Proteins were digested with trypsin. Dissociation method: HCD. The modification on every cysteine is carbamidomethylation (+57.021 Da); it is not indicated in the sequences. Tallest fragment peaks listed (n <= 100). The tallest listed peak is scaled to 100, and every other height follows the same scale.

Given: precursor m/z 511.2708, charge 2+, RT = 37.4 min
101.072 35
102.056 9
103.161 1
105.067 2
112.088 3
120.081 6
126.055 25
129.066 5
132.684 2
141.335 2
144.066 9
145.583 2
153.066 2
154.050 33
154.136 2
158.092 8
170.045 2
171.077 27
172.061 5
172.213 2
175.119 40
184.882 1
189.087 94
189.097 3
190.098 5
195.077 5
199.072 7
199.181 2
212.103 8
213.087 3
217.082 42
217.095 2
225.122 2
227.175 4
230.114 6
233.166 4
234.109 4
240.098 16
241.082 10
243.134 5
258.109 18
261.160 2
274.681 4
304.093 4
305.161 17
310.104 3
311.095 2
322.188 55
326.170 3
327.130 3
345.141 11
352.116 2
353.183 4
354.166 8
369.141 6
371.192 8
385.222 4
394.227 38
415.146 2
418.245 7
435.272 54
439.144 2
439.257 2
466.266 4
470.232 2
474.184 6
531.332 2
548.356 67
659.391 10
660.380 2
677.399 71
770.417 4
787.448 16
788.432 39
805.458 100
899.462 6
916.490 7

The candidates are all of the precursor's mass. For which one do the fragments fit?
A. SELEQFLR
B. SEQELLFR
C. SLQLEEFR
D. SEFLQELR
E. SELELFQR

B
Matches (b and y ions) = 4 for A, 10 for B, 2 for C, 3 for D and 3 for E.

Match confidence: 99%
Matched peaks: 101.07 imm(Q), 102.06 imm(E), 112.09 imm(R-17), 120.08 imm(F), 158.09 y1-17, 175.12 y1, 189.09 a2, 199.07 b2-18, 199.18 internal LL-28, 217.08 b2, 225.12 internal EL-18, 227.18 internal LL, 230.11 internal EQ-28, 233.17 internal LF-28, 240.10 internal EQ-18, 243.13 internal EL, 258.11 internal EQ, 261.16 internal LF, 274.68 y4^2, 305.16 y2-17, 322.19 y2, 327.13 b3-18, 345.14 b3, 353.18 internal QEL-18, 371.19 internal QEL, 394.23 y6-18^2, 418.25 y3-17, 435.27 y3, 474.18 b4, 531.33 y4-17, 548.36 y4, 659.39 y5-18, 677.40 y5, 787.45 y6-18, 788.43 y6-17, 805.46 y6, 916.49 y7-18